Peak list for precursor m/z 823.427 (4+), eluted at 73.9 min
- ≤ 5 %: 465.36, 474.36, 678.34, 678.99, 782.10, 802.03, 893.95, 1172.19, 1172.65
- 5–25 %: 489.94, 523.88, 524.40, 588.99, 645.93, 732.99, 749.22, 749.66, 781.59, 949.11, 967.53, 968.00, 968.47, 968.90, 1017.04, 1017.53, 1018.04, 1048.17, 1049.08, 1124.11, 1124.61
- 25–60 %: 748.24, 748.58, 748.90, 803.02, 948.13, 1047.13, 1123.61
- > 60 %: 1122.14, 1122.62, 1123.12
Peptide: [TMT6plex]-IFVGSSQVPIVFENTDLHSYVVM[Oxidation]NHGR, 0.85
Formula: C145[13C]4H229N38[15N]O43S
Calculated monoisotopic mass: 3289.6757 Da
Bond coverage: 9 of 26
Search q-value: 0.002
Taxon: Homo sapiens
Observed mass: 3289.679 Da
Order not fixed by the main ion series: I1-F2, S6-Q7, P9-I10, E13-R27
Peak annotations: y15^2 893.95, y16^2 967.53, y17^2 1017.53, y19^2 1122.62, y19^3 748.58, y20^3 781.59, b2 489.94, b3 588.99, b4 645.93, b5 732.99, b7 948.13, b8 1047.13, b8^2 523.88, b6-H2O 802.03, b7 isotope 949.11, b8 isotope 1048.17

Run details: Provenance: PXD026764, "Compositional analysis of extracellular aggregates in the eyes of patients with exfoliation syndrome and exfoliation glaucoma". organism=Homo sapiens. Recorded for this sample: material: lens capsule; fraction: 35% acetonitrile elution step. The proteins underwent trypsin digestion. Fragment spectra were generated by CID and measured on Orbitrap Fusion. Low-resolution MS/MS; allow 0.5 m/z on fragment masses.